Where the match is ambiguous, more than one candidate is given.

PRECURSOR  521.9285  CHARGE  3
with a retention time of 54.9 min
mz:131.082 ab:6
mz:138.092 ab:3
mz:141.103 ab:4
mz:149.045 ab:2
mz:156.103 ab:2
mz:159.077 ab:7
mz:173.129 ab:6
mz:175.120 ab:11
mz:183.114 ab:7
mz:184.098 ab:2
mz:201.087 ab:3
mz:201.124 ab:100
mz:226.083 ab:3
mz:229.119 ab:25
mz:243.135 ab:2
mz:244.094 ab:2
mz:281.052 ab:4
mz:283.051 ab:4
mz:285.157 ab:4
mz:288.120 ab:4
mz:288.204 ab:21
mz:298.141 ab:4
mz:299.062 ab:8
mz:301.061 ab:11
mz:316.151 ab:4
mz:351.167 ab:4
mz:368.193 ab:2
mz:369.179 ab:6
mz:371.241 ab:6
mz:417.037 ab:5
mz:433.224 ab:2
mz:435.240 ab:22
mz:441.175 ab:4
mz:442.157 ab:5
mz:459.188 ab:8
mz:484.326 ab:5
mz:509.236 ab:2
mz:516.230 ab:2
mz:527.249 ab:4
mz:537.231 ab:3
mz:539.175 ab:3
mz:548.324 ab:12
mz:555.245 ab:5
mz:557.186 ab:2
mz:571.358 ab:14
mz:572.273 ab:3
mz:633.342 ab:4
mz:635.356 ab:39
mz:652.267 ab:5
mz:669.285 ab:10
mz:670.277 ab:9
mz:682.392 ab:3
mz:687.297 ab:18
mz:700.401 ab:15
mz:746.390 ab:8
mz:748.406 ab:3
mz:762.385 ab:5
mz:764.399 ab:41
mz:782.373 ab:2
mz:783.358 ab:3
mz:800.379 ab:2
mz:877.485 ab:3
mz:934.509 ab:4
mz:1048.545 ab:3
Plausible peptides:
1. DLSAENGLESLM[Oxidation]LR, 99%
PTMs: oxidation on M12; Formula: C64H110N18O25S; Monoisotopic mass: 1562.7610 Da; Precursor mass error: +1.7 ppm; From protein: Carboxypeptidase D (CPD, O75976); Protein positions: 908-921; Species: Homo sapiens; Stretches of unproven order: D1-L2, A4-E5
Peak labels: 201.124: a2, 764.399: y6, 635.356: y5, 229.119: b2, 435.240: y3, 288.204: y2, 687.297: b7, 700.401: y6-CH4SO, 571.358: y5-CH4SO, 548.324: y4, 175.120: y1, 669.285: b7-H2O, 746.390: y6-H2O, 159.077: int SA, 371.241: y3-CH4SO, 131.082: int SA-CO, 369.179: b4-H2O, 484.326: y4-CH4SO, 298.141: b3-H2O, 934.509: y8, 316.151: b3, 285.157: int NGL, 288.120: int SAE, 1048.545: y9, 226.083: int EN-H2O, 877.485: y7, 783.358: b8-NH3, 201.087: int AE, 244.094: int EN, 516.230: b5, 782.373: b8-H2O, 800.379: b8, 243.135: int LE

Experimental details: The sample was taken from Homo sapiens. Protease: trypsin. Fragmentation | HCD.